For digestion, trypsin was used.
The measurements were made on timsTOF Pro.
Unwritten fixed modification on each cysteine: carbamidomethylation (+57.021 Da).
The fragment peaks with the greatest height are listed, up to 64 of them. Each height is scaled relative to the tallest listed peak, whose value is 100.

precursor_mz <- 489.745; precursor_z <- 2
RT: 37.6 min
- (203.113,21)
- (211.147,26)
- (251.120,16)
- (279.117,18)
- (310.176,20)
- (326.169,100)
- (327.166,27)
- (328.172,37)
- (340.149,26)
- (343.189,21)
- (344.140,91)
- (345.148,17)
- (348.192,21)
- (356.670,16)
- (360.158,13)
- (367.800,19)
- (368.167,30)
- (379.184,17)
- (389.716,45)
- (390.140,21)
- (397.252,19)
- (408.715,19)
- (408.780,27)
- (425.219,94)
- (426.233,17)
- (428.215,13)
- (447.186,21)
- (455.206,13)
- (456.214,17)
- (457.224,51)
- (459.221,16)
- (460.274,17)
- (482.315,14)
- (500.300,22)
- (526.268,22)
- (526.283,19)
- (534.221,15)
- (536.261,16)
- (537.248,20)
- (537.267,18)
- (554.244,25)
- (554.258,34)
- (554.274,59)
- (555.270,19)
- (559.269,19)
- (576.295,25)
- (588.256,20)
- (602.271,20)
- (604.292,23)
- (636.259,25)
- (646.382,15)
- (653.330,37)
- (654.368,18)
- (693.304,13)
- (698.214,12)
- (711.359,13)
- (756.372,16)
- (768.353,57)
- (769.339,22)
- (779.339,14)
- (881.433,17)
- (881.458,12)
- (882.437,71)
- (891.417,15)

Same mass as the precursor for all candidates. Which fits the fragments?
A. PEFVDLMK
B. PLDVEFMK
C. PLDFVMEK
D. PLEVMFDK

B, i.e. PLDVEFMK.

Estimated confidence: 98%
Fragment assignments:
* 326.17 = b3
* 425.22 = y3
* 344.14 = int(DVE)
* 554.27 = b5
* 768.35 = y6
* 457.22 = int(LDVE)
* 653.33 = y5
* 554.26 = y4
* 327.17 = y5++
* 211.15 = b2
* 526.28 = a5
* 881.43 = y7
* 536.26 = b5-H2O